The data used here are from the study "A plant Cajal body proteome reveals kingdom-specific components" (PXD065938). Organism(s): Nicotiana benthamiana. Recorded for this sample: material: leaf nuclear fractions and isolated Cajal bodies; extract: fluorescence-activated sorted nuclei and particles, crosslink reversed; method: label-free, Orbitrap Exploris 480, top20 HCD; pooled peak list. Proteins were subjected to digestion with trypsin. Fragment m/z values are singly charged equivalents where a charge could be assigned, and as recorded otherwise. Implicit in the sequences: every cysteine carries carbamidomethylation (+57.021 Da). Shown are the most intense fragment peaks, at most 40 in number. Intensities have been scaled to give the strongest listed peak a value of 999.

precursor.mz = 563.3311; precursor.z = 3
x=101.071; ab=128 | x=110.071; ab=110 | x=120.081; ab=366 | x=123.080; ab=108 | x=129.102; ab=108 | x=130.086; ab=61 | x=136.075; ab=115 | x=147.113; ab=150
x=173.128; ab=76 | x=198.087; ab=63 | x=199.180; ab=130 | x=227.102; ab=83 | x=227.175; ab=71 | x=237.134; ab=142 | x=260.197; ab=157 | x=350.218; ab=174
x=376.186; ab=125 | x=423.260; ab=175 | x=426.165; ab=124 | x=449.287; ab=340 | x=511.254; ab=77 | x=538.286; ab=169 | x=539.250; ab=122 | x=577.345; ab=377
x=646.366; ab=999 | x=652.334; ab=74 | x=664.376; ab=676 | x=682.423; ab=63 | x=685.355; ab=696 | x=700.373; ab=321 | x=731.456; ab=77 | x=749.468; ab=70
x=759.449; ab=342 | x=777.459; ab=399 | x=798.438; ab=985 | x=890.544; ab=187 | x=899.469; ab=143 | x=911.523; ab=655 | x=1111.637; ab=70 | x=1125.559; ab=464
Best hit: HVLVQSLILFDYLK - 99%
PTMs: none
Calculated monoisotopic mass: 1686.9709 Da
Order not shown by the fragments: H1-V2
Assigned peaks:
- imm Q, 101.071
- imm H, 110.071
- imm F, 120.081
- y1-18, 129.102
- y1-17, 130.086
- imm Y, 136.075
- y1, 147.113
- LI-28 internal, 199.180
- LI internal, 227.175
- b2, 237.134
- y2, 260.197
- b3, 350.218
- LFD internal, 376.186
- y3, 423.260
- FDY internal, 426.165
- b4, 449.287
- y4, 538.286
- LFDY internal, 539.250
- b5, 577.345
- b6-18, 646.366
- b6, 664.376
- y5, 685.355
- a7, 749.468
- b7-18, 759.449
- b7, 777.459
- y6, 798.438
- b8, 890.544
- y7, 911.523
- y9, 1111.637